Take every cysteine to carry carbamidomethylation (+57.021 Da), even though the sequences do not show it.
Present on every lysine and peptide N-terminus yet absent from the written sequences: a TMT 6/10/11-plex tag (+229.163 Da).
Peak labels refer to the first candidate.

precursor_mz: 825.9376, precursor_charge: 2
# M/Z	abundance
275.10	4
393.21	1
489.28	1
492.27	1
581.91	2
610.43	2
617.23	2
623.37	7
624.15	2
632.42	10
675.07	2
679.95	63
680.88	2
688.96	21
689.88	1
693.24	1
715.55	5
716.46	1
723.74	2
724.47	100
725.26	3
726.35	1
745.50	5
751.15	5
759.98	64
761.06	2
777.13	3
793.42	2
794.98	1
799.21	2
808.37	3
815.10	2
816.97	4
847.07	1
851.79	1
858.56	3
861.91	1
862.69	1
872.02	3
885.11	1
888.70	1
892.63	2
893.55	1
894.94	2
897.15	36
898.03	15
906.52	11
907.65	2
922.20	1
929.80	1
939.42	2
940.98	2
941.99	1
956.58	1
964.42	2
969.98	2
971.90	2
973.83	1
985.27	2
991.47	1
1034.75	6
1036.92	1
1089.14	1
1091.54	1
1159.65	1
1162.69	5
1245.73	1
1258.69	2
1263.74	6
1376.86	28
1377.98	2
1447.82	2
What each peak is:
- y3, 275.10
- y7, 745.50
- y8, 858.56
- b4, 793.42
- b5, 906.52
- b6, 1034.75
- b7, 1162.69
- b8, 1263.74
- b9, 1376.86
- b10, 1447.82
- p-H2O 2+, 816.97
- b5 iso1, 907.65
- b9 iso1, 1377.98
Match: YVN(+0.98)WIQQTIAAN
P(correct): 90%
Alternative assignments: nothing close
Modified residues: deamidation on N3
Formula: C73[13C]4H116N17[15N]O22
Monoisotopic mass: 1649.8616 Da
Matched intensity: 16%
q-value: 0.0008
Order not fixed by the main ion series: Y1-W4, A11-N12

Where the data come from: Biological source: Mus musculus. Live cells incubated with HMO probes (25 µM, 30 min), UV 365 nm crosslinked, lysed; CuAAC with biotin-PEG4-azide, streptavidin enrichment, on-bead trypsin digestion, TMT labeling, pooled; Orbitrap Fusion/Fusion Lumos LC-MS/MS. Sample conditions: strain: RAW 264.7; material: macrophage cells; extract: streptavidin enrichment of probe-crosslinked proteins. Enzyme used for proteolysis: trypsin. The method of fragmentation was CID. Fragment tolerance: 0.5 m/z.